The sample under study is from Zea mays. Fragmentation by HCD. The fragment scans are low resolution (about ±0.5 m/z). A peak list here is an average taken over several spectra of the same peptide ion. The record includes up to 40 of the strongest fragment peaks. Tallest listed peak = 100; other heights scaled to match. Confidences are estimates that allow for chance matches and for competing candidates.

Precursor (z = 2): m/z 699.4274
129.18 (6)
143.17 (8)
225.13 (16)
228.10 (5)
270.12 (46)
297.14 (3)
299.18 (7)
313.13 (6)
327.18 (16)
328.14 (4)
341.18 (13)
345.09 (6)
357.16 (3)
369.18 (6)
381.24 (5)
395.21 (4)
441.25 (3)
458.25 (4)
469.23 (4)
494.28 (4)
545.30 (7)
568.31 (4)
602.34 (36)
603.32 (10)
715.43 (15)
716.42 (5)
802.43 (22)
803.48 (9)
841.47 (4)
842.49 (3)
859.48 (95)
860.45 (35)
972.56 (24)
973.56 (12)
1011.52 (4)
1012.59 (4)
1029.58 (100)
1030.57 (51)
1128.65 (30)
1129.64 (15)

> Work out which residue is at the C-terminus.
Arginine (R).

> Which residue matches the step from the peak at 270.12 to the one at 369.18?
The spacing comes out at 99.06. That corresponds to valine (V), residue mass 99.07.

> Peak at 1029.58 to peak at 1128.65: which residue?
The gap is 99.07, which matches valine (V), residue mass 99.07.

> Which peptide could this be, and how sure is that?
VGIVGLGSIGSLVAR
Confidence: 99%
Lower-ranked matches: none

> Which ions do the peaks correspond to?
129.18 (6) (a_2)
143.17 (8) (unassigned)
225.13 (16) (unassigned)
228.10 (5) (y_2-H2O)
270.12 (46) (b_3)
297.14 (3) (unassigned)
299.18 (7) (unassigned)
313.13 (6) (unassigned)
327.18 (16) (y_3-H2O)
328.14 (4) (unassigned)
341.18 (13) (a_4)
345.09 (6) (y_3)
357.16 (3) (unassigned)
369.18 (6) (b_4)
381.24 (5) (unassigned)
395.21 (4) (unassigned)
441.25 (3) (y_4-NH3)
458.25 (4) (y_4)
469.23 (4) (unassigned)
494.28 (4) (unassigned)
545.30 (7) (y_5)
568.31 (4) (a_7)
602.34 (36) (y_6)
603.32 (10) (y_6 isotope)
715.43 (15) (y_7)
716.42 (5) (y_7 isotope)
802.43 (22) (y_8)
803.48 (9) (y_8 isotope)
841.47 (4) (y_9-H2O)
842.49 (3) (unassigned)
859.48 (95) (y_9)
860.45 (35) (y_9 isotope)
972.56 (24) (y_10)
973.56 (12) (y_10 isotope)
1011.52 (4) (y_11-H2O)
1012.59 (4) (unassigned)
1029.58 (100) (y_11)
1030.57 (51) (y_11 isotope)
1128.65 (30) (y_12)
1129.64 (15) (y_12 isotope)

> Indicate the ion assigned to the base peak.
For m/z 1029.58, the assignment is y_11: the last 11 residues (GLGSIGSLVAR), charge 1+.